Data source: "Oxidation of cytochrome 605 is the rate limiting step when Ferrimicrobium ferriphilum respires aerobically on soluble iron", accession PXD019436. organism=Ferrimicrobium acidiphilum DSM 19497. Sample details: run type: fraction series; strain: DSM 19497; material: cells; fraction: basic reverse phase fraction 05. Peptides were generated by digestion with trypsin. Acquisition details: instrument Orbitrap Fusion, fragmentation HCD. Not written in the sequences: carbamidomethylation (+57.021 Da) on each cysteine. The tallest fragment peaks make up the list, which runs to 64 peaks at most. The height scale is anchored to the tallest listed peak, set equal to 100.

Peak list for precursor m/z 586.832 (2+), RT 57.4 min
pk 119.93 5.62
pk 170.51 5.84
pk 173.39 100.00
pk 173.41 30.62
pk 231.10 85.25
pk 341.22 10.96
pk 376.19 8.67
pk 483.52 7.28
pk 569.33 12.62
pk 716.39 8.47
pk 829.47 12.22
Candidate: FLDLLNLLPD (prob. 0.90)
Calculated mass: 1171.6489 Da; Matched intensity: 44%; Bond coverage: 4 of 9; Species: Ferrimicrobium acidiphilum; Precursor neutral mass: 1171.649 Da; Cleavage: one end was not made by the enzyme; Residues the ladder does not order: F1-D3, L4-N6, P9-D10
Annotated peaks:
| m/z | ion |
|---|---|
| 231.10 | y2 |
| 341.22 | internal LLN |
| 376.19 | b3 |
| 716.39 | b6 |
| 829.47 | b7 |